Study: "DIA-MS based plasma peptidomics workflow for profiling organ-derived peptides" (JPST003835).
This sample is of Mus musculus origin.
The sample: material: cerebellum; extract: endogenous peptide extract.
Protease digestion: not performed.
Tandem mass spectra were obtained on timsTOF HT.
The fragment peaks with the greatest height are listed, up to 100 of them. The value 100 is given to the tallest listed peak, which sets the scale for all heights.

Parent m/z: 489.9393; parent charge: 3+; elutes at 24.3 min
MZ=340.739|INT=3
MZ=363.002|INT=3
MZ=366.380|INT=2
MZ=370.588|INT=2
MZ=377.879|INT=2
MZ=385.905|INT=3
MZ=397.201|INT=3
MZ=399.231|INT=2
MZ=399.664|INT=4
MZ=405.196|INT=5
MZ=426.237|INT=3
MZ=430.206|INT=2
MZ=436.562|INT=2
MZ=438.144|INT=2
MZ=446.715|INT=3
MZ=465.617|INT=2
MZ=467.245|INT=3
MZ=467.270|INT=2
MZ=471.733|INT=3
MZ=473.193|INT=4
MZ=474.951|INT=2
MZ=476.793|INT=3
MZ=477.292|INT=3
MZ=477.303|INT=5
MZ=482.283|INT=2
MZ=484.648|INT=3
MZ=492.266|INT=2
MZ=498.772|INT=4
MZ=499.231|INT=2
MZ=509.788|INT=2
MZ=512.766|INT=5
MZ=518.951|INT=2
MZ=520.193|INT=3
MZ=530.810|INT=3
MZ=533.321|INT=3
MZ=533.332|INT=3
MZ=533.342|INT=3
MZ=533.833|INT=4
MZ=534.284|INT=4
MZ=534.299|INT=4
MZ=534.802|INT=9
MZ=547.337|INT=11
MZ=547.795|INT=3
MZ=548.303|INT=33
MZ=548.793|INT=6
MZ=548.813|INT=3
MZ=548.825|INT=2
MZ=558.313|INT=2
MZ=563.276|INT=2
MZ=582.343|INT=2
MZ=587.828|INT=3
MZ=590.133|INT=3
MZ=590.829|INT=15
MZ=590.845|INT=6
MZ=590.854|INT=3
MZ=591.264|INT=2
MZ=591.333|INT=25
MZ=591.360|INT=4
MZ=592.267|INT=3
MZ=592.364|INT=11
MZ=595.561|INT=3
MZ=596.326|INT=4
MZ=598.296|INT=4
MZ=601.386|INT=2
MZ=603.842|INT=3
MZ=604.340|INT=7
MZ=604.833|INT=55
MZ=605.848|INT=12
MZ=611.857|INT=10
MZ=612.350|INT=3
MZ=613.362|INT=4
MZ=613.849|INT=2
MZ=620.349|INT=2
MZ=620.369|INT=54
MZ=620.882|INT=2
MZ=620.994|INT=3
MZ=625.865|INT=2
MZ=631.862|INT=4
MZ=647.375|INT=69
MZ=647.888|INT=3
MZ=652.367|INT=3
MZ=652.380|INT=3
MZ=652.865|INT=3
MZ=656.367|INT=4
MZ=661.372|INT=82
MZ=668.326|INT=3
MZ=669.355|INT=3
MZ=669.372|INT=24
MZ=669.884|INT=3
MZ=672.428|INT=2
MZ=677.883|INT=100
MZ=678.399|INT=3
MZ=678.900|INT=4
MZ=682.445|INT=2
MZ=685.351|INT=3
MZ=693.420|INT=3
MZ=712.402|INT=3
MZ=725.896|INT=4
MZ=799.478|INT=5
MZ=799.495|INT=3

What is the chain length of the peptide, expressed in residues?
Number of residues: 14.

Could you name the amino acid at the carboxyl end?
The residue is glutamine (Q).

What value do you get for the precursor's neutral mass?
Neutral mass = 3 × (m/z − 1.00728) = 1466.796 Da.

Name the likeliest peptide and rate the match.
{"(+42.01)-ADGGRVAQARALLQ": "99%"}

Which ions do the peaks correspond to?
y13++ 677.883 | b13++ 661.372 | b12++ 604.833 | y12++ 620.369 | y13-NH3++ 669.372 | y12-NH3++ 611.857 | b10++ 512.766 | y7 799.478 | b6 598.296 | b13-H2O++ 652.367 | b13-NH3++ 652.865 | b5 499.231

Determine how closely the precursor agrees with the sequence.
By calculation the m/z is 489.9391, which means an error of +0.5 ppm.

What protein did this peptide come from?
D-aminoacyl-tRNA deacylase 2 (Dtd2, Q8BHA3), residues 2 to 15.

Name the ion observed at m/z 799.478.
m/z 799.478 is y7: the last 7 residues (QARALLQ), charge 1+.

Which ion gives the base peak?
That peak, m/z 677.883, is y13++: the last 13 residues (DGGRVAQARALLQ), charge 2+.